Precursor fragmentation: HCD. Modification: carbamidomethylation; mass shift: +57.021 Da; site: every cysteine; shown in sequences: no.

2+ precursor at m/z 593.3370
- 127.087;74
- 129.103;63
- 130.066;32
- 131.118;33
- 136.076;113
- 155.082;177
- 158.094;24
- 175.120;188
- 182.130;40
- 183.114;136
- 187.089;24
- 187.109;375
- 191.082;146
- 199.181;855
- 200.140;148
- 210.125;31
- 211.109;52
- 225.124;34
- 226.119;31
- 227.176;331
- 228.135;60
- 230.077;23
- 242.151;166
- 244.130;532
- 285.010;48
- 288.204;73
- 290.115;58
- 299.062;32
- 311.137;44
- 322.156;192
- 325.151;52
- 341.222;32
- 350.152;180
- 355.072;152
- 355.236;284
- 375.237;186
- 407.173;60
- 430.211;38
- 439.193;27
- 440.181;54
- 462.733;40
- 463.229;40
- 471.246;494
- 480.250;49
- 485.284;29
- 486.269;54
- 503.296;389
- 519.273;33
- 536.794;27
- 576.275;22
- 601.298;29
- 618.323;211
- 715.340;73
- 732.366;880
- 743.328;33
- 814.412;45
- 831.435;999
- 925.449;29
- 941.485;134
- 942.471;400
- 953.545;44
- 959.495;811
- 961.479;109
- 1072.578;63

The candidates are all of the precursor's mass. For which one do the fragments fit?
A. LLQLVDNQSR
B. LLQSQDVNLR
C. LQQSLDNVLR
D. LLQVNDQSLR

Selected: D, LLQVNDQSLR. In terms of matched b and y ions, the counts are 8 for A, 9 for B, 5 for C and 13 for D.

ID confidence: 0.99
Fragment matches: 158.094 -> y1-NH3, 175.120 -> y1, 199.181 -> a2, 200.140 -> internal QV-CO, 227.176 -> b2, 228.135 -> internal QV, 230.077 -> internal ND, 242.151 -> internal LQ, 288.204 -> y2, 341.222 -> internal LQV, 355.236 -> b3, 375.237 -> y3, 471.246 -> y8-H2O 2+, 480.250 -> y8 2+, 485.284 -> y4-H2O, 486.269 -> y4-NH3, 503.296 -> y4, 536.794 -> y9 2+, 601.298 -> y5-NH3, 618.323 -> y5, 715.340 -> y6-NH3, 732.366 -> y6, 814.412 -> y7-NH3, 831.435 -> y7, 941.485 -> y8-H2O, 942.471 -> y8-NH3, 959.495 -> y8, 1072.578 -> y9